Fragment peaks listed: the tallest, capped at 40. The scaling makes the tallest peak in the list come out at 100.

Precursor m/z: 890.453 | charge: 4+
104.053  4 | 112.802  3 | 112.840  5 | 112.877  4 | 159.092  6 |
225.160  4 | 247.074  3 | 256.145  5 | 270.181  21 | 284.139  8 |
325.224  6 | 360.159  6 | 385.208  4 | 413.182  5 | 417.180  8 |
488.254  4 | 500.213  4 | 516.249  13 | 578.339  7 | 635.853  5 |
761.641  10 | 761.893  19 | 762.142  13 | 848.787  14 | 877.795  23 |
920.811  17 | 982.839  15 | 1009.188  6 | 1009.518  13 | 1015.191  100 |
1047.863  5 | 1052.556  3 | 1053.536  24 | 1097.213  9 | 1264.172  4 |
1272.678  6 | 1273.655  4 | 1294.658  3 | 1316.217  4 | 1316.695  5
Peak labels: y26+++ 1015.191, y27+++ 1053.536, y23+++ 877.795, b3+ 270.181, y24+++ 920.811, y25+++ 982.839, y22+++ 848.787, b5+ 516.249, y28+++ 1097.213, internal GLMD 417.180, internal PW 284.139, y10++ 578.339, internal LMD 360.159, W immonium 159.092, y22++ 1272.678, internal PWE 413.182, internal PW-CO 256.145, y11++ 635.853, b27+++ 1047.863, y22-NH3++ 1264.172, M immonium 104.053, a5+ 488.254, y19-NH3++ 1052.556, internal MD 247.074
Potential peptides:
* VGLMDPWESPYYIILNANPDDRTPRVQVGSR (prob. 90%)
Mods: none; Calculated mass: 3557.7725 Da; Explained intensity: 75%; Source protein: Prepilin-type N-terminal cleavage/methylation domain-containing protein (Amuc_0745, B2UQ46); Location: 146-176; Organism: Akkermansia muciniphila; Order not shown by the fragments: V1-L3, P10-D20, R22-Q27, V28-R31

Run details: The sample material stems from Akkermansia muciniphila ATCC BAA-835. Digestion enzyme: trypsin. Instrument = Orbitrap Exploris 480; fragmentation = HCD.